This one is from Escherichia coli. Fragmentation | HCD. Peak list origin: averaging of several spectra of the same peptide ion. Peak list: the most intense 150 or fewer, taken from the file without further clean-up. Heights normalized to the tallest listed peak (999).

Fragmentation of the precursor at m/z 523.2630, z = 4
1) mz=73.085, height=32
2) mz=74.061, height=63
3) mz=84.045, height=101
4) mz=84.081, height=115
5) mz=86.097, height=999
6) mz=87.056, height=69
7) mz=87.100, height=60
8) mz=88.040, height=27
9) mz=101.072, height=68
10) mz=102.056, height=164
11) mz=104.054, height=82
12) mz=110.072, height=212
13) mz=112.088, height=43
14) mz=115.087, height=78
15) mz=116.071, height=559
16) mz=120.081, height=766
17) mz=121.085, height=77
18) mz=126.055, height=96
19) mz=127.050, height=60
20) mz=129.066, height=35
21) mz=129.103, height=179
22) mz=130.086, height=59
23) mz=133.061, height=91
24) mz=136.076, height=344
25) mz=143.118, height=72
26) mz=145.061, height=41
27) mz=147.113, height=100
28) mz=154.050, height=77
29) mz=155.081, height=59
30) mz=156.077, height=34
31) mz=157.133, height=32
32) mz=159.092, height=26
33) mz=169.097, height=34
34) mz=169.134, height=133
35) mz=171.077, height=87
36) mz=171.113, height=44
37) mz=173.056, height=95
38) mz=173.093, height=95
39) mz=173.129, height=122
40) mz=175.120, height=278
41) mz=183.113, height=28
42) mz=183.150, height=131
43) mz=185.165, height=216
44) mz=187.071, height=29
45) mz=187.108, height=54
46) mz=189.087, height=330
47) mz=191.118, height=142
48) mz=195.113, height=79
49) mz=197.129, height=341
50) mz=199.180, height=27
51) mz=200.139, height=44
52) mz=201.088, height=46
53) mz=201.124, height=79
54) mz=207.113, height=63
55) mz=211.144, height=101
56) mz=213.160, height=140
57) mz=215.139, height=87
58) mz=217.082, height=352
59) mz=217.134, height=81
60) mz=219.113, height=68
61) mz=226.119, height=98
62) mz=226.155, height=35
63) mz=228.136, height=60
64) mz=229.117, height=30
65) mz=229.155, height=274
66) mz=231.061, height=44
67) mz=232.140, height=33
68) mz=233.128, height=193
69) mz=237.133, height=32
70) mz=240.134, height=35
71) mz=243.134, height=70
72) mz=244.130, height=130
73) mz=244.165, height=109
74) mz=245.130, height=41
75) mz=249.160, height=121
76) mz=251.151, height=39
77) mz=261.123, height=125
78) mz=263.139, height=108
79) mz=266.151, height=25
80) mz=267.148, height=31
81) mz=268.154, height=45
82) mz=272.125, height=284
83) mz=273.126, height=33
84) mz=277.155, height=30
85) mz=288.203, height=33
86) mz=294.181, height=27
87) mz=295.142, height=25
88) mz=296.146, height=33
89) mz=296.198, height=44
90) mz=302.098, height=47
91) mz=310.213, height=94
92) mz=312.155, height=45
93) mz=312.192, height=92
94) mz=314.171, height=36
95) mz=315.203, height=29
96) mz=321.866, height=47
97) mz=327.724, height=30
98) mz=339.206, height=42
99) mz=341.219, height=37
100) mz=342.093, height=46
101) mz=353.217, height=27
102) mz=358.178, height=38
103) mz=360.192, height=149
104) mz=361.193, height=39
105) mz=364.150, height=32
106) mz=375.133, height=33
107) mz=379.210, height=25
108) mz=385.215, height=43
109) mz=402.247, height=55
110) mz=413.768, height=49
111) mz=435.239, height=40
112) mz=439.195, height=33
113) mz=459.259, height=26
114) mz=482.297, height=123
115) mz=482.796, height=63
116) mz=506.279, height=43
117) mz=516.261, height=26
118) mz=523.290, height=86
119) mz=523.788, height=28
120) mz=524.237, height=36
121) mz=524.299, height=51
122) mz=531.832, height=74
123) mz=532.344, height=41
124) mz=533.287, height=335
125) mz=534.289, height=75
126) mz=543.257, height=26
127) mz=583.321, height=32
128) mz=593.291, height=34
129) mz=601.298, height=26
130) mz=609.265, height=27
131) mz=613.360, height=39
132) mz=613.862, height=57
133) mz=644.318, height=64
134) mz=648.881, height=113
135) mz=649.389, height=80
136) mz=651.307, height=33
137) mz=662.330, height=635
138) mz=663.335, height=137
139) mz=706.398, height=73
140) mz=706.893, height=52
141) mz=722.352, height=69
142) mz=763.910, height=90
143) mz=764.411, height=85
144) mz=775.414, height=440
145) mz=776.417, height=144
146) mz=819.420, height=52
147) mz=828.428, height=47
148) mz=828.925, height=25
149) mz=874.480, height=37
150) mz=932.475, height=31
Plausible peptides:
#1 SEFAEN(+0.98)DAYVHATPLIRR (0.99)
Calculated monoisotopic mass: 2089.0229 Da
Bonds covered: 12 of 17
From protein: Dihydrolipoyllysine-residue acetyltransferase component of pyruvate dehydrogenase complex (aceF, P06959)
Residues: 318-335
Stretches of unproven order: S1-E2, A12-T13, P14-R17
Fragment annotation: 175.120 [y1 +R]; 327.724 [y5^2+]; 413.768 [y7^2+ +AT]; 482.297 [y8^2+ +H]; 321.866 [y8^3+]; 531.832 [y9^2+ +V]; 613.360 [y10^2+ +Y]; 648.881 [y11^2+ +A]; 706.398 [y12^2+ +D]; 763.910 [y13^2+ +N(+0.98)]; 828.428 [y14^2+ +E]; 217.082 [b2 +SE]; 364.150 [b3 +F]; 819.420 [y14-H2O^2+]; 189.087 [a2]; 294.181 [int TPL-H2O]; 302.098 [int N(+0.98)DA]; 312.192 [int TPL]; 74.061 [Imm-T]; 84.045 [Imm-E-H2O]; 86.097 [Imm-L/I]; 88.040 [Imm-D]; 102.056 [Imm-E]; 110.072 [Imm-H]; 112.088 [Imm-R-NH3]; 120.081 [Imm-F]; 136.076 [Imm-Y]; 87.100 [Imm-L/I isotope]; 121.085 [Imm-F isotope]; 482.796 [y8^2+ isotope]; 613.862 [y10^2+ isotope]; 649.389 [y11^2+ isotope]; 706.893 [y12^2+ isotope]; 764.411 [y13^2+ isotope]; 828.925 [y14^2+ isotope]